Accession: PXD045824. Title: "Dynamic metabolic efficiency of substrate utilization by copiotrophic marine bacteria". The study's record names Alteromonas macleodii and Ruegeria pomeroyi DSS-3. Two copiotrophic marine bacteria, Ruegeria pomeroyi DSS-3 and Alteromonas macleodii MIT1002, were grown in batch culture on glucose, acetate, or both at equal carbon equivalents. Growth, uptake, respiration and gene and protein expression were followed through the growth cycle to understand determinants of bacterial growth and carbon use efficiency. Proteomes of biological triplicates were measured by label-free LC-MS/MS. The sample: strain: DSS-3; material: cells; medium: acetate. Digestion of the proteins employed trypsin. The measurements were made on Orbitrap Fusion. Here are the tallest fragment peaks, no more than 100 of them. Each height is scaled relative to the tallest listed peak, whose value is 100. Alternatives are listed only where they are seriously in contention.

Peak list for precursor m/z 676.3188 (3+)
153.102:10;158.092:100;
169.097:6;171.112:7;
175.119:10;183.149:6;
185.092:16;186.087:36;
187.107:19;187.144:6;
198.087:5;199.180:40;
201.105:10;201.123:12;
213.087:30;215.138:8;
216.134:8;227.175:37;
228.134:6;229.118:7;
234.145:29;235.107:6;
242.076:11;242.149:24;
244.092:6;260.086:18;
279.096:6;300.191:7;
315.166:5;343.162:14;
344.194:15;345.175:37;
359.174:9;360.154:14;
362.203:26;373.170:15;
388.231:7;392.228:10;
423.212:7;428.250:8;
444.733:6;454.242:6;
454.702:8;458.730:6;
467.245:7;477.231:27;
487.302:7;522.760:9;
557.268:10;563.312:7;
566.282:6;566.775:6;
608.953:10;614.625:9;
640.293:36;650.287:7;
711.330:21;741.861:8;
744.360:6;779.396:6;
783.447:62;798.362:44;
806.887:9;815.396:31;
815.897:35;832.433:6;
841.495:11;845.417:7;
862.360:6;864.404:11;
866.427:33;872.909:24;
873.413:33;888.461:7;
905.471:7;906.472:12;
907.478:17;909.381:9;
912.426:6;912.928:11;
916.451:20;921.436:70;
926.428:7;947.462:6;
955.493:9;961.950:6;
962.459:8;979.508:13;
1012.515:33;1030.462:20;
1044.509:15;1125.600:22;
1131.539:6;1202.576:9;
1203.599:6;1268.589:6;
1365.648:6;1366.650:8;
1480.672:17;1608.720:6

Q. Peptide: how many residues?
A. The peptide is 18 residues long.

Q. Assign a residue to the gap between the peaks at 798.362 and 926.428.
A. The gap is 128.066, which matches glutamine (Q), residue mass 128.059.

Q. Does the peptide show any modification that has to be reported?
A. None.

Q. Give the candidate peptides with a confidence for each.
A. NAPDFLRDTAQSAYDQSK (prob. 99%)

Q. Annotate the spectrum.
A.
a2 158.092
b2 186.087
y2-H2O 216.134
y2 234.145
y3-H2O 344.194
y3-NH3 345.175
int(PDF) 360.154
y3 362.203
y4 477.231
y16³⁺ 614.625
y5 640.293
y6 711.330
y13²⁺ 741.861
y7 798.362
y14-NH3²⁺ 806.887
y14²⁺ 815.396
y14²⁺ isotope 815.897
y15-NH3²⁺ 864.404
y15²⁺ 872.909
y15²⁺ isotope 873.413
b8-NH3 912.426
y16-NH3²⁺ 912.928
y16²⁺ 921.436
y8 926.428
Looks chimeric with: LLLGGDPAQVVNR, charge 2, m/z 676.39; its peaks: y1 175.119, b2 227.175, y3 388.231, y4 487.302, y7 783.447, y9 955.493, y10 1012.515, y11 1125.600